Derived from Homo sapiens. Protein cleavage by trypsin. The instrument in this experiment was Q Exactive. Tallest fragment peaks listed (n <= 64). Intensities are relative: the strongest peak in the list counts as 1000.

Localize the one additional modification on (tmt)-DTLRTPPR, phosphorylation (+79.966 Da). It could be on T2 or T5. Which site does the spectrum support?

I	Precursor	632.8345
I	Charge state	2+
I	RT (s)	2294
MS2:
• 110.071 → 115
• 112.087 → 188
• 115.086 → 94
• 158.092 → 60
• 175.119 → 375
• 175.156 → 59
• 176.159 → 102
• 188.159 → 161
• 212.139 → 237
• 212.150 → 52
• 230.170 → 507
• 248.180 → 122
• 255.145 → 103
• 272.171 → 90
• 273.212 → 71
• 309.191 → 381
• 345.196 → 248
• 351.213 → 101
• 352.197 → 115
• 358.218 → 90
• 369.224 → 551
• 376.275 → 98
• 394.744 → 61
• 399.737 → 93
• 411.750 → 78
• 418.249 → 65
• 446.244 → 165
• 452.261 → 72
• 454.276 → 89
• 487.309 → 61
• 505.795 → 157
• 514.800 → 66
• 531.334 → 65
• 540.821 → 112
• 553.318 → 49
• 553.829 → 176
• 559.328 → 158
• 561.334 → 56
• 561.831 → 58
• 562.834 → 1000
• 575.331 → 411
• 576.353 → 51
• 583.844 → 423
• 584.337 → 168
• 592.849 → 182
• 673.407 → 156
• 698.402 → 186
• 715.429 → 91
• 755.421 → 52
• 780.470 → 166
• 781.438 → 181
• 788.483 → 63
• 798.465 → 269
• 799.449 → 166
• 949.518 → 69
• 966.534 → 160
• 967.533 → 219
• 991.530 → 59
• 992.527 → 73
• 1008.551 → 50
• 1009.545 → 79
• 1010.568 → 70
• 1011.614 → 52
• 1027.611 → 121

The modification is on T5: (tmt)-DTLRT(ph)PPR. It is T5, and not T2, that fits b2 at 446.244, b3 at 559.328 and b4 at 715.429.

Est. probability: 0.99
Fragment annotation: 369.224 y3, 230.170 cleaved tag, 583.844 parent-H3PO4^2+, 175.119 y1, 798.465 b5-H3PO4, 345.196 b1, 112.087 Imm-R-NH3, 698.402 b4-NH3, 446.244 b2, 559.328 b3, 352.197 y3-NH3, 255.145 y2-NH3, 351.213 y3-H2O, 399.737 b5-H3PO4^2+, 715.429 b4, 358.218 b4^2+, 272.171 y2, 411.750 y7-H3PO4^2+, 452.261 y4-H3PO4, 531.334 a3, 418.249 a2, 158.092 y1-NH3